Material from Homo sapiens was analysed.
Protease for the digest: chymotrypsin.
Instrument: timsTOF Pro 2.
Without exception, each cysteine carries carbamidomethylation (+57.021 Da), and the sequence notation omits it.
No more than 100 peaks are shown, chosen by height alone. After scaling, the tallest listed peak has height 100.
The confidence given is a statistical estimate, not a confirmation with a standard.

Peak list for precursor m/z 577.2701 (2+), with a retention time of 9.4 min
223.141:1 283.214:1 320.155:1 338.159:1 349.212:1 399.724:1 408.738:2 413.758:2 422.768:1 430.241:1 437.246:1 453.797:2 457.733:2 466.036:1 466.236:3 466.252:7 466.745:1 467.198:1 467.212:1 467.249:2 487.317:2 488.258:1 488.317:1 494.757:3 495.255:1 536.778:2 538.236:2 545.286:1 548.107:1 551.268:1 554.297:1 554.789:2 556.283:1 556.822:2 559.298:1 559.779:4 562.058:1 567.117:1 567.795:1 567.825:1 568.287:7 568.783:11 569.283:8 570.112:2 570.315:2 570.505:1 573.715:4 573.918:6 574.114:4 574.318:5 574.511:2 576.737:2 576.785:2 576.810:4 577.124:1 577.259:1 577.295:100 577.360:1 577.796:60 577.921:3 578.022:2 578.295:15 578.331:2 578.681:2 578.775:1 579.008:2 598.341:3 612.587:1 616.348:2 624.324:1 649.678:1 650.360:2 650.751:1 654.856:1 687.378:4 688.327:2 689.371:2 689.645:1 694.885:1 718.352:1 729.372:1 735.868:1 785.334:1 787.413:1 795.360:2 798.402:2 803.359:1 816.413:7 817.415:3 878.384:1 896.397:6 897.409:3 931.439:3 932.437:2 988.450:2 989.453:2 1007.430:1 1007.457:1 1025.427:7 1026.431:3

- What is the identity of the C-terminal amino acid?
  Phenylalanine, i.e. F.

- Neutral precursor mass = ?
  Computed: 1152.526 Da. Method: (m/z − 1.00728) × 2.

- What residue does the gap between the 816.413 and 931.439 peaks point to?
  The spacing of 115.026 matches aspartate (D), whose residue mass is 115.027.

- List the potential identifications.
  KETKEAEDGF - 99%

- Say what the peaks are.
  466.236 is b_8++, 466.745 is b_8++ 13C, 467.198 is y_4+, 538.236 is y_5+, 568.287 is parent-H2O++, 568.783 is parent-NH3++, 569.283 is parent-NH3++ 13C, 598.341 is b_5-H2O+, 616.348 is b_5+, 687.378 is b_6+, 795.360 is y_7+, 798.402 is b_7-H2O+, 816.413 is b_7+, 817.415 is b_7+ 13C, 878.384 is y_8-H2O+, 896.397 is y_8+, 897.409 is y_8+ 13C, 931.439 is b_8+, 932.437 is b_8+ 13C, 988.450 is b_9+, 1007.430 is y_9-H2O+, 1025.427 is y_9+, 1026.431 is y_9+ 13C

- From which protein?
  Protein kinase C and casein kinase substrate in neurons protein 1 (PACSIN1, Q9BY11), residues 130 to 139 (not unique: other genes encoding it, 1).

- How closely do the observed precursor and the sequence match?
  Against the calculated m/z of 577.2722, the error is -3.7 ppm.